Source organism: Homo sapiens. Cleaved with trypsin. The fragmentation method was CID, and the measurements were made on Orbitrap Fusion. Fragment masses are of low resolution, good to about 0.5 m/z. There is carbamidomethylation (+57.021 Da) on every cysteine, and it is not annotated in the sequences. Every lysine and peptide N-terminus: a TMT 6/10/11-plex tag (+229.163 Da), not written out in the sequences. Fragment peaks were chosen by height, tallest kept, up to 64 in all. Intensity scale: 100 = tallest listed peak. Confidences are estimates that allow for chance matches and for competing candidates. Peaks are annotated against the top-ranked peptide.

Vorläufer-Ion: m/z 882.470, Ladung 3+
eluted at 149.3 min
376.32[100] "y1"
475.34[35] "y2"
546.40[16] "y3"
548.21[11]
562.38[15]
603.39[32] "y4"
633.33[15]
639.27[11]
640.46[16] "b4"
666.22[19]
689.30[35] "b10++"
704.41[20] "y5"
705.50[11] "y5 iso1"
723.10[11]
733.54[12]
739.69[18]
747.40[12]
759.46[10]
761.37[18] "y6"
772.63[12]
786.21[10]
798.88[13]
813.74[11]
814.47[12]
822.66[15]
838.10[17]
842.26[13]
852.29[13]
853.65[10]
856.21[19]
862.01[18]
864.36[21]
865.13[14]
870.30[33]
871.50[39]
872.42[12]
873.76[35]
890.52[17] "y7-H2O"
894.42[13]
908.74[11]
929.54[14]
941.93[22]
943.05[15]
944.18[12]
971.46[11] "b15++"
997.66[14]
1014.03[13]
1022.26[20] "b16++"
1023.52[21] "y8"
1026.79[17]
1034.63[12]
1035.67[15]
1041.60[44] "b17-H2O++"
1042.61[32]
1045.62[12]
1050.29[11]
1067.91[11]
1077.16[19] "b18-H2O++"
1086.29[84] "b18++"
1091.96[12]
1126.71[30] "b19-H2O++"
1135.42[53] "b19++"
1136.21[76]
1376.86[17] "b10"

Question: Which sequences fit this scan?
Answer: SLPIVFDEFVDMDFGTGAVK
Posterior probability: 0.99

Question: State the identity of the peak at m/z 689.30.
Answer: m/z 689.30 is labelled b10++, which refers to the first 10 residues (SLPIVFDEFV), charge 2+.

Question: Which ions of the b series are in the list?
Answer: b4, b10, b15, b16, b18 and b19.

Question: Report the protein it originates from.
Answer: Valine--tRNA ligase (VARS1, P26640), residues 572 to 591.

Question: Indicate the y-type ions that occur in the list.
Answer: y1, y2, y3, y4, y5, y6 and y8.